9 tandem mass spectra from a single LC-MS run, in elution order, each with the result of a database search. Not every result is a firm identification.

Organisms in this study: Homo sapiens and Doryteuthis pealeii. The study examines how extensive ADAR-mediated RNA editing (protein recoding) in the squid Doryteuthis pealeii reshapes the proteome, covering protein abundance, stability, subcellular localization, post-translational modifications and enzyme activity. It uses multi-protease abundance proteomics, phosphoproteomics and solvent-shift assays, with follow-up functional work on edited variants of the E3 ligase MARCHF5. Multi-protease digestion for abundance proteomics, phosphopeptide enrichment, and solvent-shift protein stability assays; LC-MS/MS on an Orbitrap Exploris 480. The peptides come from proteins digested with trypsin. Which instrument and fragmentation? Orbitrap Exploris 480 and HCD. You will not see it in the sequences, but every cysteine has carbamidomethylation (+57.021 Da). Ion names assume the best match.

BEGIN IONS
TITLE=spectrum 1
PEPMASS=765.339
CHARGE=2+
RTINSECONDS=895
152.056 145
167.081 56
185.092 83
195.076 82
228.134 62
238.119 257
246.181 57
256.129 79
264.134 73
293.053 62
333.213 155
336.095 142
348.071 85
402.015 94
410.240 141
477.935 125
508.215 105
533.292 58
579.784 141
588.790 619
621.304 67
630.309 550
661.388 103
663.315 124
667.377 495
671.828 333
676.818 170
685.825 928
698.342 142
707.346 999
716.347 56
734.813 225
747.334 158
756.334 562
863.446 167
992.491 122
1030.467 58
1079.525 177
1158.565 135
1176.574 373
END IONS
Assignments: y2 at 246.181, y3 at 333.213, y5 at 533.292, y6 at 661.388, y8 at 863.446, y9 at 992.491, y10 at 1079.525, y11 at 1176.574, y11++ at 588.790, y11-H2O at 1158.565, y11-H2O++ at 579.784, y12-H3PO4++ at 630.309, b3-H3PO4 at 256.129, b3-H2O at 336.095, precursor-H3PO4++ at 716.347, precursor-H2O++ at 756.334, int PS-H2O at 167.081, int PS at 185.092
Proposed sequence: ATT(ph)PSESDKAESVK
Probability correct: 0.98
Calculated mass: 1528.6658 Da
Matched intensity: 42%
Precursor neutral mass: 1528.663 Da

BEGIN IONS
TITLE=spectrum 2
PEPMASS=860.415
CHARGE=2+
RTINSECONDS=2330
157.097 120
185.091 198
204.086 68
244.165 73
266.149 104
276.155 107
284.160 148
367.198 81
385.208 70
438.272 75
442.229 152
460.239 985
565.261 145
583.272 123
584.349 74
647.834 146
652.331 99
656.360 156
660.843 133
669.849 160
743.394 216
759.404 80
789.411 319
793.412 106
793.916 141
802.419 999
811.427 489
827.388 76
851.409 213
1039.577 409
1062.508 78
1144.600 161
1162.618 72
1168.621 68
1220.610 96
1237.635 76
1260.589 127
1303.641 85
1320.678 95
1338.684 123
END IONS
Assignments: y2 at 276.155, y4 at 460.239, y6 at 656.360, y7 at 743.394, y10 at 1039.577, y11 at 1168.621, b2 at 185.091, b3 at 284.160, b4 at 385.208, b12 at 1260.589, y4-H2O at 442.229, y12-H3PO4 at 1237.635, y13-H3PO4 at 1338.684, y13-H3PO4++ at 669.849, b3-H2O at 266.149, b4-H2O at 367.198, b6-H3PO4 at 583.272, b12-H3PO4 at 1162.618, a2 at 157.097, precursor-H3PO4++ at 811.427, precursor-H2O++ at 851.409
Proposed sequence: SPVTS(ph)EPAKSPVPSEK
Probability correct: 0.98
Calculated mass: 1718.8128 Da
Matched intensity: 58%
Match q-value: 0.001
Precursor neutral mass: 1718.815 Da

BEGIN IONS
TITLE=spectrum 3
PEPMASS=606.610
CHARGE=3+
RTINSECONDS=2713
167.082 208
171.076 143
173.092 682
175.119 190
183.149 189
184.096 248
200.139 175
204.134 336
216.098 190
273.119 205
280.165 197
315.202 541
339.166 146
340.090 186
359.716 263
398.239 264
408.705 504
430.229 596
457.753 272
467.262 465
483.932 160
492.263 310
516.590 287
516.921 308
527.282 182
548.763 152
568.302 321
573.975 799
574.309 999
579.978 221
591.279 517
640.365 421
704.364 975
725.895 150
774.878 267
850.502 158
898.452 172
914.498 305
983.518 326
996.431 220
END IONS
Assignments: y3 at 315.202, y5 at 591.279, y6 at 704.364, y8 at 914.498, y8++ at 457.753, b2 at 173.092, b3 at 340.090, y2-H2O at 200.139, y5-CH4SO at 527.282, y6-CH4SO at 640.365, y8-CH4SO at 850.502, y9-H3PO4 at 983.518, y9-H3PO4++ at 492.263, b4-H3PO4 at 339.166, int PTAK at 398.239
Proposed sequence: TAS(ph)PTAKS(ph)PIIM(ox)EPAK
Probability correct: 0.90
Calculated mass: 1816.8083 Da
Matched intensity: 41%
Precursor neutral mass: 1816.808 Da

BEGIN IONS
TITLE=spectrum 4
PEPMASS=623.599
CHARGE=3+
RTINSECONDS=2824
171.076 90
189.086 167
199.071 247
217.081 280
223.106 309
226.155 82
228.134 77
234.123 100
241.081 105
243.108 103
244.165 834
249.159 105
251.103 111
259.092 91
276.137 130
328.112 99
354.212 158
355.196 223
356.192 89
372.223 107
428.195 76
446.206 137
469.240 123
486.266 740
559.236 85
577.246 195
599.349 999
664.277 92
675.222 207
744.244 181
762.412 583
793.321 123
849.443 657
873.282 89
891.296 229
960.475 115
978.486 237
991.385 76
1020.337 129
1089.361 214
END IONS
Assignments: y2 at 244.165, y3 at 372.223, y4 at 486.266, y5 at 599.349, y6 at 762.412, y7 at 849.443, y8 at 978.486, b2 at 276.137, b5 at 675.222, b7 at 891.296, b8 at 1020.337, y2-H2O at 226.155, y3-H2O at 354.212, y3-NH3 at 355.196, y4-NH3 at 469.240, y8-H2O at 960.475, b4-H3PO4 at 446.206, b5-H3PO4 at 577.246, b6-H3PO4 at 664.277, b6-H2O at 744.244, b7-H3PO4 at 793.321, b7-H2O at 873.282, b9-H2O at 1089.361, int SE-CO at 189.086, int SE-H2O at 199.071, int SE at 217.081, int SY-CO at 223.106, int LN at 228.134, int EE-H2O at 241.081, int NQ at 243.108, int SY at 251.103, int EE at 259.092, int LNQ at 356.192
Proposed sequence: KM(ox)S(ph)TMSEESYLNQPK
Probability correct: 0.85
Other candidates: KM(ox)ST(ph)MSEESYLNQPK (0.15)
Calculated mass: 1867.7733 Da
Matched intensity: 93%
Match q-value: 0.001
Precursor neutral mass: 1867.775 Da

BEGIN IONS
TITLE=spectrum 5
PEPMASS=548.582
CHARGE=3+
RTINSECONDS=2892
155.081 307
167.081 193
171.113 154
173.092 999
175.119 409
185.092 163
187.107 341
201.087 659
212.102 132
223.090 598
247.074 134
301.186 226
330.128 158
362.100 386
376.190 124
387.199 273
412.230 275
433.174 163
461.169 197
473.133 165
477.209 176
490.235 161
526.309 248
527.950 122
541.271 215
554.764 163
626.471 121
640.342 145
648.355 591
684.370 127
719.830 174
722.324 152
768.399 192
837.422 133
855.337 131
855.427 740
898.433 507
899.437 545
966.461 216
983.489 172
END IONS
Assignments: y4 at 412.230, y5 at 541.271, y6 at 640.342, y7 at 768.399, y8 at 855.427, y9 at 983.489, y13++ at 722.324, b2 at 201.087, y2-NH3 at 187.107, y7-NH3++ at 376.190, y8-H2O at 837.422, y9-NH3 at 966.461, a2 at 173.092, int DDV at 330.128, int MDD at 362.100, int MDDV at 461.169
Proposed sequence: AEMDDVQSQVEHAGK
Probability correct: 0.99
Calculated mass: 1642.7257 Da
Matched intensity: 46%
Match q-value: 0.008
Precursor neutral mass: 1642.724 Da

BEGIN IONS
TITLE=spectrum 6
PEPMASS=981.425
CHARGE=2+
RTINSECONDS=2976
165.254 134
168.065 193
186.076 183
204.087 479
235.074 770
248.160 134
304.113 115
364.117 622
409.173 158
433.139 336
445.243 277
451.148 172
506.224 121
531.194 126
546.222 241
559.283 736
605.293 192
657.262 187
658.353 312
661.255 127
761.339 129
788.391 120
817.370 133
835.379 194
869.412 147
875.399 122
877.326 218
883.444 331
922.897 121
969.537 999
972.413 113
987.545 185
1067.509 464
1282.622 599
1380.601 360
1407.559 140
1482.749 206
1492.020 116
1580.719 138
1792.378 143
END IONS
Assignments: y2 at 248.160, y5 at 657.262, y7 at 869.412, y9 at 1067.509, b2 at 235.074, b3 at 364.117, b4 at 451.148, y4-H3PO4 at 445.243, y5-H3PO4 at 559.283, y6-H3PO4 at 658.353, y9-H3PO4 at 969.537, y12-H2O at 1380.601, y14-H2O at 1580.719, b4-H2O at 433.139, b5-H2O at 546.222, b6-H2O at 661.255, b8-H2O at 877.326, precursor-H2O++ at 972.413, int SES at 304.113
Proposed sequence: M(ox)SESLDTDPTLVNS(ph)QTK
Probability correct: 0.90
Other candidates: M(ox)SESLDTDPTLVNSQT(ph)K (0.10)
Calculated mass: 1960.8337 Da
Matched intensity: 61%
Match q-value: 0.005
Precursor neutral mass: 1960.835 Da

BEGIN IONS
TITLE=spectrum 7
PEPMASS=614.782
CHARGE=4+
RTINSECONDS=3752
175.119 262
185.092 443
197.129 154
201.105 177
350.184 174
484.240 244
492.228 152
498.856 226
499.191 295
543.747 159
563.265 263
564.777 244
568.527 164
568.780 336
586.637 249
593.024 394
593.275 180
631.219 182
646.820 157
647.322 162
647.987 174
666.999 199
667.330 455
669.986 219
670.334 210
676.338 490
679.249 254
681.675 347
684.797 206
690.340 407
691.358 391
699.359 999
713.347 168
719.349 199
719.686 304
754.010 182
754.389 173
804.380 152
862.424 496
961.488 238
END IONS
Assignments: y4 at 492.228, y5 at 563.265, y6 at 691.358, y8++ at 484.240, y11++ at 646.820, y12++ at 690.340, y13++ at 754.389, y15+++ at 586.637, y20++++ at 593.024, b2 at 185.092, y20++++ 13C at 593.275, y11++ 13C at 647.322
Proposed sequence: SPMTS(ph)DHIKSPIDFEKAESEK
Probability correct: 0.55
Other candidates: SPMT(ph)SDHIKSPIDFEKAESEK (0.20); S(ph)PMTSDHIKSPIDFEKAESEK (0.10); SPMTSDHIKS(ph)PIDFEKAESEK (0.05)
Precursor neutral mass: 2455.099 Da

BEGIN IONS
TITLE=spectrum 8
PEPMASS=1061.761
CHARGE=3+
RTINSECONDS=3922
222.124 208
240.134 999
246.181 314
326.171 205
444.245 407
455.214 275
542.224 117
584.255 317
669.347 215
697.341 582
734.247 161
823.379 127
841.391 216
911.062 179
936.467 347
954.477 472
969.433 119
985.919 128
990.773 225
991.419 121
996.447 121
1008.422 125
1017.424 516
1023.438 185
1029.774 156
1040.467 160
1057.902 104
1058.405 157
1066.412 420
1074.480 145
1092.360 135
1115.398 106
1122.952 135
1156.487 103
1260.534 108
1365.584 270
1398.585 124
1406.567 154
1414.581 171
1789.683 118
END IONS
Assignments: y2 at 246.181, y4 at 542.224, y18++ at 1115.398, b7 at 841.391, b8 at 954.477, y4-H3PO4 at 444.245, y8-H3PO4 at 969.433, y9-H3PO4 at 1040.467, y12-H3PO4 at 1398.585, y15-H3PO4 at 1789.683, y18-H3PO4++ at 1066.412, y19-H3PO4++ at 1122.952, y24-H3PO4++ at 1414.581, b2-H2O at 240.134, b7-H2O at 823.379, b8-H2O at 936.467, int PDL at 326.171, int PDLE at 455.214, int PDLEE at 584.255, int PDLEEL at 697.341, int PMNM(ox)ED at 734.247
Proposed sequence: EKPDLEELPMNM(ox)EDNEDAES(ph)TKS(ph)EVK
Probability correct: 0.65
Other candidates: EKPDLEELPM(ox)NMEDNEDAES(ph)TKS(ph)EVK (0.15); EKPDLEELPMNM(ox)EDNEDAEST(ph)KS(ph)EVK (0.10)
Precursor neutral mass: 3182.261 Da

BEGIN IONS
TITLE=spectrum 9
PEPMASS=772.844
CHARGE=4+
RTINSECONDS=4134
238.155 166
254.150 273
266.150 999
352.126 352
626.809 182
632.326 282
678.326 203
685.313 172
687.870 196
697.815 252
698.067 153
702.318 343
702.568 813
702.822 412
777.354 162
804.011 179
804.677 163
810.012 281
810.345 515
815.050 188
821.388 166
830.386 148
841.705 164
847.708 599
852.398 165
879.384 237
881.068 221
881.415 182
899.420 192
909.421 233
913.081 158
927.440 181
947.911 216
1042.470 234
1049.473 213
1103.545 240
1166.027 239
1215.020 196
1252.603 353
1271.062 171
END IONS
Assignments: y6 at 632.326, y9 at 1042.470, y16++ at 879.384, y17++ at 947.911, y22+++ at 810.012, y23++ at 1271.062, y23+++ at 847.708, y25+++ at 913.081, b3 at 352.126, y16-H3PO4++ at 830.386, b3-H3PO4 at 254.150, y22+++ 13C at 810.345
Proposed sequence: ALS(ph)PVLSEMSVHSTAMSHTSRS(ph)PTASEK
Probability correct: 0.60
Other candidates: ALS(ph)PVLSEMSVHSTAMSHTS(ph)RSPTASEK (0.10); ALS(ph)PVLSEMSVHSTAMS(ph)HTSRSPTASEK (0.10)
Precursor neutral mass: 3087.347 Da